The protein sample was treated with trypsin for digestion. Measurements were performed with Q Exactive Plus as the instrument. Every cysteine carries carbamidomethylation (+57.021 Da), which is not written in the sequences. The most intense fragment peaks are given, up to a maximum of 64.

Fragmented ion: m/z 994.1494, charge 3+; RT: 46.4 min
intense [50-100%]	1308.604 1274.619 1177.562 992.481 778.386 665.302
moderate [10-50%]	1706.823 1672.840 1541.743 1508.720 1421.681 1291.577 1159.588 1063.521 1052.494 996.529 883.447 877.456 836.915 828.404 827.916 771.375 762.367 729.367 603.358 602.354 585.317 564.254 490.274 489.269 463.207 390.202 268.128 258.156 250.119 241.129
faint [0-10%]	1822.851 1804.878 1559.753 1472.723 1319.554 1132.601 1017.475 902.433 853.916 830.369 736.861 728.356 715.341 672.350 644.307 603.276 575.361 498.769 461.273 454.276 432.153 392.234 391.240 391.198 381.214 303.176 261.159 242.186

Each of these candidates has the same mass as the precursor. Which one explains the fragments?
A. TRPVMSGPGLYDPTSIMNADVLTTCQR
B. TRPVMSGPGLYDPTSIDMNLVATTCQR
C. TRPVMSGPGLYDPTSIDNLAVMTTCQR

Option A, TRPVMSGPGLYDPTSIMNADVLTTCQR. Matches among the b and y ions: 31 for A, 24 for B and 24 for C.

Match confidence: 0.99
Annotation: b12 1274.619, y6 778.386, y10 1177.562, y11 1308.604, y5 665.302, y8 992.481, y7 877.456, y9 1063.521, b11 1159.588, y4 564.254, b10 996.529, b15-H2O²⁺ 771.375, b16-H2O²⁺ 827.916, y3 463.207, b2 258.156, b5 585.317, y15 1706.823, b7 729.367, y12 1421.681, b16-NH3²⁺ 828.404, b20²⁺ 1052.494, b2-NH3 241.129, b16 1672.840, b15-H2O 1541.743, b9 883.447, b16²⁺ 836.915, y13 1508.720, y11-NH3 1291.577, y15²⁺ 853.916, b4 454.276, b10²⁺ 498.769, b14 1472.723, b6 672.350, b17²⁺ 902.433, b15 1559.753, int(MNAD) 432.153, y2 303.176, b14-NH3²⁺ 728.356, int(PTSIMN) 644.307, b14²⁺ 736.861